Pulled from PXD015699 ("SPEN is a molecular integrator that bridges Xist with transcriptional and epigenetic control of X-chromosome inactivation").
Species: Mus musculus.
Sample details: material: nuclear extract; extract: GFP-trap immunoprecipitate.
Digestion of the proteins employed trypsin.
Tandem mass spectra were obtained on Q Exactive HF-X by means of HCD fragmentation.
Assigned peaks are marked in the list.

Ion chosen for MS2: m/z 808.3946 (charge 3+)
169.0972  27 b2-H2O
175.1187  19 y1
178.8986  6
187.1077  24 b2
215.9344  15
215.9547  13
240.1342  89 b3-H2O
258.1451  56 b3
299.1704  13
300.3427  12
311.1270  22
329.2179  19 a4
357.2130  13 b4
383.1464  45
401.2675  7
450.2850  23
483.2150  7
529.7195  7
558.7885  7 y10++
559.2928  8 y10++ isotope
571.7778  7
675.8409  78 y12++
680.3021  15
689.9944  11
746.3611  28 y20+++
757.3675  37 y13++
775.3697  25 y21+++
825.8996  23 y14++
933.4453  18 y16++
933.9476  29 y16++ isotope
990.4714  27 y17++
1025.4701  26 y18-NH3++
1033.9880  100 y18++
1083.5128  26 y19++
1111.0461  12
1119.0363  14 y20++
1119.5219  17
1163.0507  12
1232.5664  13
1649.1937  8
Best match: VSAVSNSQHYPHRGSGGVHQYR
Posterior probability: 0.90
Elemental formula: C103H155N37O32 | Bond coverage: 11 of 21 | From protein: Histone-lysine N-methyltransferase SETD5 (Setd5, Q5XJV7) | Observed mass: 2422.162 Da | Order not shown by the fragments: S7-Q8, P11-H12, R13-Y21